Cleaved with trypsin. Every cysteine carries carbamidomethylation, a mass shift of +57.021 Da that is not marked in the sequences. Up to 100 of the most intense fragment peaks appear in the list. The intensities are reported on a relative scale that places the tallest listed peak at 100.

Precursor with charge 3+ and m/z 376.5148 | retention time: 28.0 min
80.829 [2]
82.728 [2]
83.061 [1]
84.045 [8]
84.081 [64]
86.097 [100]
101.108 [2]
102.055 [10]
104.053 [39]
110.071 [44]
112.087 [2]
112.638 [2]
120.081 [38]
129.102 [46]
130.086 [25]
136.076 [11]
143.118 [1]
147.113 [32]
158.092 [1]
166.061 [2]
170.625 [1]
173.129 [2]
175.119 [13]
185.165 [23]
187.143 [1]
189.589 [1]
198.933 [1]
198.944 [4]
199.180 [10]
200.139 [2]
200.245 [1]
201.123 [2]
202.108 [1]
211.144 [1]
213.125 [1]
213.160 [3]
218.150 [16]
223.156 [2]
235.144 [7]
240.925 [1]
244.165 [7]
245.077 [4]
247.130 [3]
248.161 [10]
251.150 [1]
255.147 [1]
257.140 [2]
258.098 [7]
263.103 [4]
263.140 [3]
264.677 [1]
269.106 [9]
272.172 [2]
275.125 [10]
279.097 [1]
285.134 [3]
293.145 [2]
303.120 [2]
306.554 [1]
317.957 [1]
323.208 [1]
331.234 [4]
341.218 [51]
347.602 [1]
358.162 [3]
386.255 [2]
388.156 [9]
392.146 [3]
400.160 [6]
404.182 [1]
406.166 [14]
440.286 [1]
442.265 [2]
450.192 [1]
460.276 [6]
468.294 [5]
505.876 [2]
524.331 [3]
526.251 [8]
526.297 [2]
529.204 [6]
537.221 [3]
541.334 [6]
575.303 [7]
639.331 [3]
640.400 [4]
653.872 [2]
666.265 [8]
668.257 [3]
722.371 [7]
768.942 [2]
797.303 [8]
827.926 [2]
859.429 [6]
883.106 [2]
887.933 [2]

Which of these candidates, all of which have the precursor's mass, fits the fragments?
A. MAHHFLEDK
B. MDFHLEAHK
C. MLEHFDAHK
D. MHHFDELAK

D

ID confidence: 99%
Peak identities: 84.045 E-18 immonium | 84.081 K-17 immonium | 86.097 L/I immonium | 101.108 K immonium | 102.055 E immonium | 104.053 M immonium | 110.071 H immonium | 120.081 F immonium | 129.102 y(1)-18 | 130.086 y(1)-17 | 147.113 y(1) | 200.139 y(2)-18 | 201.123 y(2)-17 | 218.150 y(2) | 245.077 internal DE | 247.130 internal HH-28 | 257.140 internal HF-28 | 263.103 internal FD | 269.106 b(2) | 275.125 internal HH | 285.134 internal HF | 331.234 y(3) | 358.162 internal DEL | 388.156 b(3)-18 | 392.146 internal FDE | 400.160 internal HFD | 406.166 b(3) | 442.265 y(4)-18 | 460.276 y(4) | 529.204 internal HFDE | 537.221 internal HHFD | 575.303 y(5) | 668.257 b(5) | 722.371 y(6) | 797.303 b(6) | 859.429 y(7)